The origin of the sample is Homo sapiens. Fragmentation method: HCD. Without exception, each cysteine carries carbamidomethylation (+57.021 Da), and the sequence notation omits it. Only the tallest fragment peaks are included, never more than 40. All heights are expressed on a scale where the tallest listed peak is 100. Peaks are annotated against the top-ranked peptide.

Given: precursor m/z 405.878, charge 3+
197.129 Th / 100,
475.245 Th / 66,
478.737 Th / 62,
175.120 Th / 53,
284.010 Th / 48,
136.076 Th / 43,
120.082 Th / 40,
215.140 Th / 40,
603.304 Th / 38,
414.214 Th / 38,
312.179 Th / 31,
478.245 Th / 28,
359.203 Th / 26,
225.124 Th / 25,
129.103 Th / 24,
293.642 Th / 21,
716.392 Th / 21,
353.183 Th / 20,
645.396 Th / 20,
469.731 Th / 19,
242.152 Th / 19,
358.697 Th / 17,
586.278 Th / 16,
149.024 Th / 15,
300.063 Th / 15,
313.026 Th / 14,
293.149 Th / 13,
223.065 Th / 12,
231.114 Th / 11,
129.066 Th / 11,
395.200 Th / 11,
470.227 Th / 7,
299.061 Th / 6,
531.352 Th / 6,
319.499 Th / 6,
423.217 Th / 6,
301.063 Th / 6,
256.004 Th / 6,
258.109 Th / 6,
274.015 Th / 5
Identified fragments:
mz,ion
136.076,Y immonium
175.120,y1
225.124,b2-17
242.152,b2
293.642,y4-17(2+)
312.179,y2
353.183,b3-18
358.697,y5(2+)
414.214,y6-18(2+)
423.217,y6(2+)
475.245,y3
478.737,y7-18(2+)
586.278,y4-17
603.304,y4
716.392,y5
Peptide call: QLQ(deam)ELQYHR [85%]; Q(deam)LQELQYHR [15%]
The fragments leave the site open.
Calculated mass: 1214.6044 Da
Matched intensity: 49%
Bonds covered: 7 of 8
Protein: IQ domain-containing protein C (IQCC, Q4KMZ1)
Residues: 159-167
Organism: Homo sapiens
Measured neutral mass: 1214.612 Da